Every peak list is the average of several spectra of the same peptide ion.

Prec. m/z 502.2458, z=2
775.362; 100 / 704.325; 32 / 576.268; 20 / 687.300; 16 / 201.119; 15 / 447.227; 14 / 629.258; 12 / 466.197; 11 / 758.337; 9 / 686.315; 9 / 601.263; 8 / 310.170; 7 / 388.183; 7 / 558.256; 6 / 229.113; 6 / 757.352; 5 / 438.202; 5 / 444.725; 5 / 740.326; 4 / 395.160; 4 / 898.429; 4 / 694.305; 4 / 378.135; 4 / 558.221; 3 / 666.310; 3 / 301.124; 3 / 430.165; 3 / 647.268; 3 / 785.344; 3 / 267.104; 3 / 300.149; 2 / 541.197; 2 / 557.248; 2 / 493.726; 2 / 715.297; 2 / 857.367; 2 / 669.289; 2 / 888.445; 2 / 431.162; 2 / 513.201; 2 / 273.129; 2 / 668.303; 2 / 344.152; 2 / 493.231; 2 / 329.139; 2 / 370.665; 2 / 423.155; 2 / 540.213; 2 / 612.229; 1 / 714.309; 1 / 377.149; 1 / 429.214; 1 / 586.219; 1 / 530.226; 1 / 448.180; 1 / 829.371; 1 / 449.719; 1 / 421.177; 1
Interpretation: DLAQEHYK (near certain)
Modified residues: none
Matched intensity: 82%
Backbone bonds with an ion: 7 of 7
Residues whose order the peaks leave open: none
Assigned peaks:
ion	m/z
y2	310.170
y3	447.227
y4	576.268
y5	704.325
y6	775.362
y6^2	388.183
y7	888.445
y7^2	444.725
b2	229.113
b3	300.149
b5	557.248
b6	694.305
b7	857.367
y3-18	429.214
y4-18	558.256
y5-18	686.315
y5-17	687.300
y5-17^2	344.152
y6-18	757.352
y6-17	758.337
a2	201.119
a6	666.310
a7	829.371
parent-18^2	493.231
parent-17^2	493.726
internal EH	267.104
internal HY-28	273.129
internal HY	301.124
internal AQE	329.139
internal QEH-18	377.149
internal QEH	395.160
internal EHY	430.165
internal AQEH	466.197
internal QEHY	558.221
internal EHY M+1	431.162

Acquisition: The sample was taken from Zea mays. Spectra were acquired by CID fragmentation.